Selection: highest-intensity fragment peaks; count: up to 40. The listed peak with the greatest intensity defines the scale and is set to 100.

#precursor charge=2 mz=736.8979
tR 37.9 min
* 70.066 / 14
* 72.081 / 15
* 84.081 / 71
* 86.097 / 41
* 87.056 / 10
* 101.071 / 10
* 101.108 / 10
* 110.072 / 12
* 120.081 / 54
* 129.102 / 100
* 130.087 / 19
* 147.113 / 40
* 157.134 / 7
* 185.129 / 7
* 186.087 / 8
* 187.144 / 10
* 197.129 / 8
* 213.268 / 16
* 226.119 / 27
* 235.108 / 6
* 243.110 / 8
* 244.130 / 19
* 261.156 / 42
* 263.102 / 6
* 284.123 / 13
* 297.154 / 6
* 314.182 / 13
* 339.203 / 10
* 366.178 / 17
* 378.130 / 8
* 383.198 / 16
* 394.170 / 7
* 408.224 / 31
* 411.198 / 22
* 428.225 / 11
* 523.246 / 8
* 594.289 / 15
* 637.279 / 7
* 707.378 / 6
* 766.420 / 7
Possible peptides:
1. KGQNPQLIADFNK (prob. 99%)
Modifications: none | Calculated monoisotopic mass: 1471.7783 Da | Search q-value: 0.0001 | Protein: Glutamine-binding protein/glutamine transport system permease (glnPH2, A0A3F3H406) | Protein positions: 221-233 | Protein's organism: Fructobacillus tropaeoli
Fragment ions:
* 70.066 / 14 immonium P
* 72.081 / 15 unassigned
* 84.081 / 71 immonium K-NH3
* 86.097 / 41 immonium L/I
* 87.056 / 10 immonium N
* 101.071 / 10 immonium Q
* 101.108 / 10 a1
* 110.072 / 12 unassigned
* 120.081 / 54 immonium F
* 129.102 / 100 y1-H2O
* 130.087 / 19 y1-NH3
* 147.113 / 40 y1
* 157.134 / 7 int. IA-CO
* 185.129 / 7 int. IA
* 186.087 / 8 int. GQ
* 187.144 / 10 unassigned
* 197.129 / 8 unassigned
* 213.268 / 16 unassigned
* 226.119 / 27 int. PQ
* 235.108 / 6 int. DF-CO
* 243.110 / 8 int. QN
* 244.130 / 19 y2-NH3
* 261.156 / 42 y2
* 263.102 / 6 int. DF
* 284.123 / 13 unassigned
* 297.154 / 6 b3-NH3
* 314.182 / 13 b3
* 339.203 / 10 int. PQL
* 366.178 / 17 unassigned
* 378.130 / 8 unassigned
* 383.198 / 16 unassigned
* 394.170 / 7 unassigned
* 408.224 / 31 y3
* 411.198 / 22 b4-NH3
* 428.225 / 11 b4
* 523.246 / 8 y4
* 594.289 / 15 y5
* 637.279 / 7 unassigned
* 707.378 / 6 y6
* 766.420 / 7 b7

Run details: Sample from Fructobacillus tropaeoli. Recorded for this sample: strain: CRL 2034; material: cell-free extract; medium: MRSf; time: 24 h growth; extract: size-exclusion chromatography selenium peak fraction, trypsin digest. The digesting enzyme was trypsin. Setup: Q Exactive HF, HCD.